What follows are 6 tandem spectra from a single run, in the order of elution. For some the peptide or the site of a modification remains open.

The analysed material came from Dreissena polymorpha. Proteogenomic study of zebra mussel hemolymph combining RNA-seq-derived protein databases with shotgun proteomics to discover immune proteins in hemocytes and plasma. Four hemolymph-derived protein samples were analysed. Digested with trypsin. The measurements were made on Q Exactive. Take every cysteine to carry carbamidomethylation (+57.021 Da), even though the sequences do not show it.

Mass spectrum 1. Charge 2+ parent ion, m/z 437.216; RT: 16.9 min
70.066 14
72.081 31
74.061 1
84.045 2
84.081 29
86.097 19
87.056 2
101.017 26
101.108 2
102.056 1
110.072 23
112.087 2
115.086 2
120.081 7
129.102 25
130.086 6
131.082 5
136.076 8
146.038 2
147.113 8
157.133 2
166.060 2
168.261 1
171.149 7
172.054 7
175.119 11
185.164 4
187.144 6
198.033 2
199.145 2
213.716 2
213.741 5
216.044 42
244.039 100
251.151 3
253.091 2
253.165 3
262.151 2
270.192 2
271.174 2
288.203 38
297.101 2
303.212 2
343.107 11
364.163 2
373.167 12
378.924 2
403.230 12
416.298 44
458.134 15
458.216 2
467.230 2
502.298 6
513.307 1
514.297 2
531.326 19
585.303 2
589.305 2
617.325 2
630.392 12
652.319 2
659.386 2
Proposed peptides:
1. [Gln->pyro-Glu]-QACDLKR | tentative
What each peak is:
- a1, 84.045
- immonium K-NH3, 84.081
- immonium L/I, 86.097
- immonium K, 101.108
- immonium R-NH3, 112.087
- y1, 175.119
- y2, 303.212
- b3, 343.107
- y3, 416.298
- b4, 458.134
- y4-NH3, 514.297
- y4, 531.326

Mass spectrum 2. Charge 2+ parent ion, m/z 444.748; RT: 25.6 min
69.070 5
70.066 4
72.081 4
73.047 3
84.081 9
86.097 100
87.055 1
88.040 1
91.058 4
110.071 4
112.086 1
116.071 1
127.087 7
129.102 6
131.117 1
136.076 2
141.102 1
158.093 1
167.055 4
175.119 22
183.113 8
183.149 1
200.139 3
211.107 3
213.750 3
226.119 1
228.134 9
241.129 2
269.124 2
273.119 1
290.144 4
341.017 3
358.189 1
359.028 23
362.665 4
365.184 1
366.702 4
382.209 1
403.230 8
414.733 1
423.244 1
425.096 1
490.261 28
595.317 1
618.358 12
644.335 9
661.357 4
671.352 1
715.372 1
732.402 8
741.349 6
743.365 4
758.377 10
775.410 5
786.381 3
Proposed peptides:
1. ISERLDR | tentative
What each peak is:
- immonium L/I, 86.097
- immonium D, 88.040
- immonium R-NH3, 112.086
- y1-NH3, 158.093
- y1, 175.119
- b2-H2O, 183.113
- y2-NH3, 273.119
- y2, 290.144
- y3, 403.230
- y5-NH3, 671.352
- y6-NH3, 758.377
- y6, 775.410

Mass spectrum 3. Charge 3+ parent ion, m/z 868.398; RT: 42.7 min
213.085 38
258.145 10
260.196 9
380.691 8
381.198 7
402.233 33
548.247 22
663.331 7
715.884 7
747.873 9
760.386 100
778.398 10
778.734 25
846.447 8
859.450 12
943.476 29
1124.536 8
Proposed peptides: no peptide assigned

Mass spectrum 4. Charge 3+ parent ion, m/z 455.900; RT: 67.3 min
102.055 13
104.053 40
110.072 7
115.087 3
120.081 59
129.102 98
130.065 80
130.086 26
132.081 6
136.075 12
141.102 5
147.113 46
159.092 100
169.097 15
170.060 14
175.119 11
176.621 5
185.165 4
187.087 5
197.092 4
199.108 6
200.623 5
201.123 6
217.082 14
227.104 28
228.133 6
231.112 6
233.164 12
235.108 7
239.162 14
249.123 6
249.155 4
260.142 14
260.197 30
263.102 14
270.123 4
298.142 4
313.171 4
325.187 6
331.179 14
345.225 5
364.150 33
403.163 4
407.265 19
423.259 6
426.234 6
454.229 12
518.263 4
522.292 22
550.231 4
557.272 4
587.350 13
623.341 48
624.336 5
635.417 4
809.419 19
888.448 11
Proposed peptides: unidentified

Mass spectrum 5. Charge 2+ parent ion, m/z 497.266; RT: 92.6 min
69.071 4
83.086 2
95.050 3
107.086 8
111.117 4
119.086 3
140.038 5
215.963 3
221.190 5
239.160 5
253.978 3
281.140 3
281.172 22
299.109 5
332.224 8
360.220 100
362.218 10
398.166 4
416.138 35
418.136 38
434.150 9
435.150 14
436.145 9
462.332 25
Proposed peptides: no reliable match

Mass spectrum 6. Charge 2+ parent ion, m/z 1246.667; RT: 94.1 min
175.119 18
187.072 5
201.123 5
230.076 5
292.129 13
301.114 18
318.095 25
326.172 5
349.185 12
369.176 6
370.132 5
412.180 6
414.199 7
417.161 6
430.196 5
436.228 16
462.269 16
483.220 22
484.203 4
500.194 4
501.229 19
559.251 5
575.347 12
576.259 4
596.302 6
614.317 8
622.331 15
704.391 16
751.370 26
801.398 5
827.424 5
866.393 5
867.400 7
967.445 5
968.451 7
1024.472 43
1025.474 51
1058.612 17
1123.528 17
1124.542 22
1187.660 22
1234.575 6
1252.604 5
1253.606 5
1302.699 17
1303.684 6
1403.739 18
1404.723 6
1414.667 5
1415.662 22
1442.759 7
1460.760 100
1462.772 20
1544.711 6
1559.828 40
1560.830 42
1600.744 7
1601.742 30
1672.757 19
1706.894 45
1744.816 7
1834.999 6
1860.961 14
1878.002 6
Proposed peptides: no reliable match